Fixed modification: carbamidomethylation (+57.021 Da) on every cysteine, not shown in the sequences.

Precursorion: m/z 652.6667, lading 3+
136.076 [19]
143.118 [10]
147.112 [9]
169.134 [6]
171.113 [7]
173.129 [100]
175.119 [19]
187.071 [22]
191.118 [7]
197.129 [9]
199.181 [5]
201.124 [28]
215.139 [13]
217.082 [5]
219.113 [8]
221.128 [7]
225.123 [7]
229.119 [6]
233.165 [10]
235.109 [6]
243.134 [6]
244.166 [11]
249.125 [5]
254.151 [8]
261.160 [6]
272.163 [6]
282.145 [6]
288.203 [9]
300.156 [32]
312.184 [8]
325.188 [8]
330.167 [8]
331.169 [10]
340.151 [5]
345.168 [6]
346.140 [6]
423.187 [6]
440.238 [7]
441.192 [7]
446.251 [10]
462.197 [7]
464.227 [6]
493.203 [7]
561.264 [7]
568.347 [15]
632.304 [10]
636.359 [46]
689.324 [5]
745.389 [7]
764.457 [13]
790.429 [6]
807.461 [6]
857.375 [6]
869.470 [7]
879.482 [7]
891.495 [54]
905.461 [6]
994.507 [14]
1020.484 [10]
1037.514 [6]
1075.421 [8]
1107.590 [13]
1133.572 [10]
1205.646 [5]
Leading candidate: not identified
Precursor neutral mass: 1954.978 Da

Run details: The sample under study is from Dreissena polymorpha. Protein digestion was performed with trypsin. Source instrument: Q Exactive.